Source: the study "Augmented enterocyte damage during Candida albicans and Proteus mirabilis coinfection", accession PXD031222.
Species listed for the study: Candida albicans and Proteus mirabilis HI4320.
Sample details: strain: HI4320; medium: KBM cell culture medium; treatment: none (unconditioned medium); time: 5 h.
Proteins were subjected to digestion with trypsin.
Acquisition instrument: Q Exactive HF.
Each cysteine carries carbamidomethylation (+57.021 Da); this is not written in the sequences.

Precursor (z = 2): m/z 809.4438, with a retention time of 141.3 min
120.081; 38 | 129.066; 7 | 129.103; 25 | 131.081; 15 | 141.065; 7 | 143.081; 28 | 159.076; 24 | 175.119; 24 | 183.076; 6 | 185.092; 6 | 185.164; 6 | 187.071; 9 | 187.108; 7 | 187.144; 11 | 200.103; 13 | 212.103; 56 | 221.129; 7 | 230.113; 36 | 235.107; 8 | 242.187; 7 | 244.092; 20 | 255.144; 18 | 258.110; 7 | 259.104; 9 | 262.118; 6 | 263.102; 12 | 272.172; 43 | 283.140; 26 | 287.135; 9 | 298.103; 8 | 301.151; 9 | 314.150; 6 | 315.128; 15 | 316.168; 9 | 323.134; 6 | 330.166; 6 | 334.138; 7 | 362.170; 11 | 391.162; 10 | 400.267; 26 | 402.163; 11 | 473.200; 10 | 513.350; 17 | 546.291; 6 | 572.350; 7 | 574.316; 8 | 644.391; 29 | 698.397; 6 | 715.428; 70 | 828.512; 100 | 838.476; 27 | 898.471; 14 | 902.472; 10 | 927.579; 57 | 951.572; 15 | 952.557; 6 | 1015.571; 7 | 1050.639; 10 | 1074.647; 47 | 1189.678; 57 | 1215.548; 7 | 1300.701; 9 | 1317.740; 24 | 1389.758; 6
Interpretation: AASAQDFVIAMLKPR
Estimated confidence: very high
Lower-ranked matches: none
Elemental formula: C72H120N20O20S | Calculated monoisotopic mass: 1616.8708 Da | Backbone bonds with an ion: 13 of 14 | Organism: Proteus mirabilis | Measured neutral mass: 1616.873 Da
Labelled peaks:
m/z 120.081: immonium F
m/z 131.081: internal AS-CO
m/z 141.065: internal AS-H2O
m/z 143.081: b(2)
m/z 159.076: internal AS
m/z 175.119: y(1)
m/z 200.103: internal AQ
m/z 212.103: b(3)-H2O
m/z 230.113: b(3)
m/z 235.107: internal DF-CO
m/z 242.187: internal LK
m/z 244.092: internal QD
m/z 255.144: y(2)-NH3
m/z 263.102: internal DF
m/z 272.172: y(2)
m/z 283.140: b(4)-H2O
m/z 287.135: internal SAQ
m/z 301.151: b(4)
m/z 315.128: internal AQD
m/z 316.168: internal IAM
m/z 362.170: internal DFV
m/z 391.162: internal QDF
m/z 400.267: y(3)
m/z 402.163: internal SAQD
m/z 513.350: y(4)
m/z 644.391: y(5)
m/z 698.397: y(6)-NH3
m/z 715.428: y(6)
m/z 828.512: y(7)
m/z 927.579: y(8)
m/z 1074.647: y(9)
m/z 1189.678: y(10)
m/z 1300.701: y(11)-NH3
m/z 1317.740: y(11)